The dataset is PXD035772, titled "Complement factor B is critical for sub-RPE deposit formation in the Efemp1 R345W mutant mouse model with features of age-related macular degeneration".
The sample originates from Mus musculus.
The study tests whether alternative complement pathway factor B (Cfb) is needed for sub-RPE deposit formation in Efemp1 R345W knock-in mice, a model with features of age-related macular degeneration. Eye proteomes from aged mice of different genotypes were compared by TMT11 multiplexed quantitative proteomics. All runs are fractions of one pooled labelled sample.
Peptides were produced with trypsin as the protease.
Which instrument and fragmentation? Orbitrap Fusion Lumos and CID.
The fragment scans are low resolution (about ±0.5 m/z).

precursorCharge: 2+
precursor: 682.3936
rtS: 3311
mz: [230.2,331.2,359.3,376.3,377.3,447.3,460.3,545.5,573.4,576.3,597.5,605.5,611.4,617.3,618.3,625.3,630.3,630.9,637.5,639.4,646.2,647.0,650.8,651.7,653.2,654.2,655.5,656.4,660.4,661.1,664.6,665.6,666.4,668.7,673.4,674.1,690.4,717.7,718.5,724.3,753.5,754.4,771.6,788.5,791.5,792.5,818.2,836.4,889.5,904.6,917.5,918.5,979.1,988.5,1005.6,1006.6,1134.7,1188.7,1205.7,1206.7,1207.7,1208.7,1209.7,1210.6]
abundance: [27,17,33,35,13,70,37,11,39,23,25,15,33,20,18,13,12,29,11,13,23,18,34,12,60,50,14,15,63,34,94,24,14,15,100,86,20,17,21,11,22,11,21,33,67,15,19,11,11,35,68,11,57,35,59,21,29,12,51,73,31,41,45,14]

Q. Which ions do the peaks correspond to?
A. y1 376.3, y2 447.3, y3 576.3, y4 690.4, y5 791.5, y6 904.6, y7 1005.6, b1 359.3, b2 460.3, b3 573.4, b5 788.5, b6 917.5, b7 988.5, b4-H2O 656.4, a1 331.2, a3 545.5, a6 889.5, prec-H2O++ 673.4, y5 iso1 792.5, b6 iso1 918.5, y7 iso1 1006.6

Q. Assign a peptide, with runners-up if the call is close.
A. (tmt)-ETLTNEAK(tmt)
Estimated probability: 0.99

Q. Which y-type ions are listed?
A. y1, y2, y3, y4, y5, y6 and y7.

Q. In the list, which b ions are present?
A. b1, b2, b3, b5, b6 and b7.